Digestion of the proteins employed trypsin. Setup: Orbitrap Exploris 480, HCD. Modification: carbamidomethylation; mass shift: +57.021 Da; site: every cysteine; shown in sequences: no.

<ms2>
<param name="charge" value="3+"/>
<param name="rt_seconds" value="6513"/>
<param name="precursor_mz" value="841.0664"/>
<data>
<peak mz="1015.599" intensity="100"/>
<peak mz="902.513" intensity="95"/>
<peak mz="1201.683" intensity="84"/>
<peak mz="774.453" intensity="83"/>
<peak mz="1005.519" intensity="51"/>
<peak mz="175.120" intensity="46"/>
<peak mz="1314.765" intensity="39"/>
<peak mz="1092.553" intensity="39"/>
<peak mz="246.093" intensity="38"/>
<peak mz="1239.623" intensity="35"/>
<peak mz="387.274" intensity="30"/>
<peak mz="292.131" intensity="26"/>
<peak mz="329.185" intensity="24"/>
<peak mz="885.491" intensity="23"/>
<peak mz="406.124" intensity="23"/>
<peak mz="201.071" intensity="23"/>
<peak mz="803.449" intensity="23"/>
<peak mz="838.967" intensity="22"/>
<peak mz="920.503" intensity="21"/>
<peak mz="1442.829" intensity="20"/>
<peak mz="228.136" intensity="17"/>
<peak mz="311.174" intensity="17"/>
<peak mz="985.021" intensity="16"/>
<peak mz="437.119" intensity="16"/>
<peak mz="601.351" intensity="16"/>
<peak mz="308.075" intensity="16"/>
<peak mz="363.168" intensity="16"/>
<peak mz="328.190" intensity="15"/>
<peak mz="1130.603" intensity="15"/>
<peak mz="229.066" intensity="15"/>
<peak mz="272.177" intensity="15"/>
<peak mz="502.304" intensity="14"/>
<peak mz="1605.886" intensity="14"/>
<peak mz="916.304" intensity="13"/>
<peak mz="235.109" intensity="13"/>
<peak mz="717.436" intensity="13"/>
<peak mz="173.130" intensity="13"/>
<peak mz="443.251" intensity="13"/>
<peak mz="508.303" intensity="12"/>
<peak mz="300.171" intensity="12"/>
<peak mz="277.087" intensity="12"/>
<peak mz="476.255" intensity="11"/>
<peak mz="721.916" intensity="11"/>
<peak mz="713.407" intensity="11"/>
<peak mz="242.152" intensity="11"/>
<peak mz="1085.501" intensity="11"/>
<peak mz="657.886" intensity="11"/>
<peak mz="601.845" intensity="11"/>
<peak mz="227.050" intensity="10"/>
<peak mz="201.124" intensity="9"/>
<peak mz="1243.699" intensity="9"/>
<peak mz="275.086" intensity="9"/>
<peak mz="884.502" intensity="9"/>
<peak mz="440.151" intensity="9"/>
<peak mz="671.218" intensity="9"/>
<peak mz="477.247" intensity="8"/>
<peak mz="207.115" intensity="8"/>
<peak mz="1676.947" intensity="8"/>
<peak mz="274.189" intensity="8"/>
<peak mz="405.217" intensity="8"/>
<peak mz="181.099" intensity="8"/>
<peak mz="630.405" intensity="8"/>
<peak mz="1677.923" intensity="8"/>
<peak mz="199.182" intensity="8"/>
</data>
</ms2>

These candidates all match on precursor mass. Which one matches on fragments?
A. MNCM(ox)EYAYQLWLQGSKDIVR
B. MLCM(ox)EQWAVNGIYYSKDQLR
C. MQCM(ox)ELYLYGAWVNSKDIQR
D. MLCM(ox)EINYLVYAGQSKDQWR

Candidate A.

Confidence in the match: secure
Peaks accounted for: [(175.120, "y1"), (274.189, "y2"), (387.274, "y3"), (502.304, "y4"), (630.405, "y5"), (717.436, "y6"), (774.453, "y7"), (902.513, "y8"), (1015.599, "y9"), (508.303, "y9++"), (1201.683, "y10"), (601.351, "y10++"), (1314.765, "y11"), (657.886, "y11++"), (1442.829, "y12"), (721.916, "y12++"), (1605.886, "y13"), (803.449, "y13++"), (838.967, "y14++"), (920.503, "y15++"), (985.021, "y16++"), (246.093, "b2"), (406.124, "b3"), (916.304, "b7"), (884.502, "y8-H2O"), (885.491, "y8-NH3"), (443.251, "y8-NH3++"), (713.407, "y12-NH3++"), (229.066, "b2-NH3"), (207.115, "YA-CO internal"), (235.109, "YA internal"), (242.152, "QL internal"), (272.177, "LW-CO internal"), (275.086, "NC internal"), (277.087, "M(ox)E internal"), (292.131, "YQ internal"), (300.171, "LW internal"), (308.075, "CM(ox) internal"), (328.190, "DIV internal"), (363.168, "AYQ internal"), (405.217, "YQL internal"), (437.119, "CM(ox)E internal"), (440.151, "M(ox)EY internal"), (476.255, "AYQL internal")]